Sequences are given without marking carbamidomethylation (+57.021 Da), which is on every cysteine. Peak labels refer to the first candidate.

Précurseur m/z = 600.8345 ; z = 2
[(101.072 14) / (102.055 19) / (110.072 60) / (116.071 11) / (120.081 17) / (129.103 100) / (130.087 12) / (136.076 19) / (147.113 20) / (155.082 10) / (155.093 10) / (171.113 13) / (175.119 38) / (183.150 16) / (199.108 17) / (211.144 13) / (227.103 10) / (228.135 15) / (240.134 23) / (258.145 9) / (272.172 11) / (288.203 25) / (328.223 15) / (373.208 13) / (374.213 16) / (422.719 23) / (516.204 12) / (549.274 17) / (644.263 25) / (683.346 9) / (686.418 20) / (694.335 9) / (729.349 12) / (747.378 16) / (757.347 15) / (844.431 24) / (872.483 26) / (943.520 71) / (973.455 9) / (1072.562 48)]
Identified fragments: y1 (175.119), y2 (288.203), y6 (686.418), y8 (872.483), y9 (943.520), y10 (1072.562), b2 (258.145), b2-H2O (240.134), immonium E (102.055)
Best candidate: KEAGEGLVELR
Conf.: 99%
Share of listed intensity explained: 32% | Bond coverage: 6 of 10 | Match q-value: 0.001 | Observed mass: 1199.654 Da | Peptide ends: one end was not made by the enzyme

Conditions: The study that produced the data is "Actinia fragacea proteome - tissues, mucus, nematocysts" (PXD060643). The sample originates from Actinia fragacea. The digest was prepared with trypsin. How were the spectra acquired? On Q Exactive HF, using HCD.